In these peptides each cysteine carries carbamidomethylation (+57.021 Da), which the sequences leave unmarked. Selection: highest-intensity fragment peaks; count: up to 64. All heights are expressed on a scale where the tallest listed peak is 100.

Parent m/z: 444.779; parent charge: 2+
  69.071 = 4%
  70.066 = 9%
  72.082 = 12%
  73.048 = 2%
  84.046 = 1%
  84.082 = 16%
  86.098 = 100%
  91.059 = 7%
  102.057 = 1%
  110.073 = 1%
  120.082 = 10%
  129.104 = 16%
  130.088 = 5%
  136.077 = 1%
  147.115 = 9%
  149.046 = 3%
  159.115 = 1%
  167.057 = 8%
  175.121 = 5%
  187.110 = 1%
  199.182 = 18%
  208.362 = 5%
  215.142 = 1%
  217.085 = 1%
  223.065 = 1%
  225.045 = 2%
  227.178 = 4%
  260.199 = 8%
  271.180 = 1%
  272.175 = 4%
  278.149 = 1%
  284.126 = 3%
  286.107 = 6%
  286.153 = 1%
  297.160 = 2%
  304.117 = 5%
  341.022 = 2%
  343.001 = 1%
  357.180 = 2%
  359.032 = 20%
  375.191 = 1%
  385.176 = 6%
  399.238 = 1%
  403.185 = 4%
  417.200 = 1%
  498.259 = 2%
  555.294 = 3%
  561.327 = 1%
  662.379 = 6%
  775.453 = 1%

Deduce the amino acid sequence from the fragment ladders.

The precursor, m/z 444.779 with charge state 2+, has neutral mass 887.543 Da.

Reading the y ions from the C-terminus, with water plus a proton (19.018) as the start:
y1 147.115: +128.097 = K
y2 260.199: +113.084 = L/I
y 561.327: +301.128 = unidentified residues
y 662.379: +101.052 = T
Difference between MH+ and the last y ion: 226.17 = perhaps L/I + L/I

These singly charged ions give only part of the sequence: {226.17}T{301.128}LK. I and L are not distinguished.

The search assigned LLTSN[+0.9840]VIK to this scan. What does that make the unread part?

226.17 = LL (calculated 226.168)
301.128 = SN[+0.9840]V (calculated 301.127)
The whole peptide comes to 887.533 Da, against 887.543 measured.

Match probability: 0.99
What each peak is: imm(L/I) at 86.10, a2 at 199.18, imm(K-NH3) at 84.08, y1-H2O at 129.10, imm(V) at 72.08, y1 at 147.12, y2 at 260.20, internal-TSN[+0.9840]-H2O at 286.11, y6 at 662.38, y1-NH3 at 130.09, internal-TSN[+0.9840] at 304.12, internal-TSN[+0.9840]V at 403.19, b2 at 227.18, internal-LTSN[+0.9840] at 417.20, internal-LT at 215.14, y5 at 561.33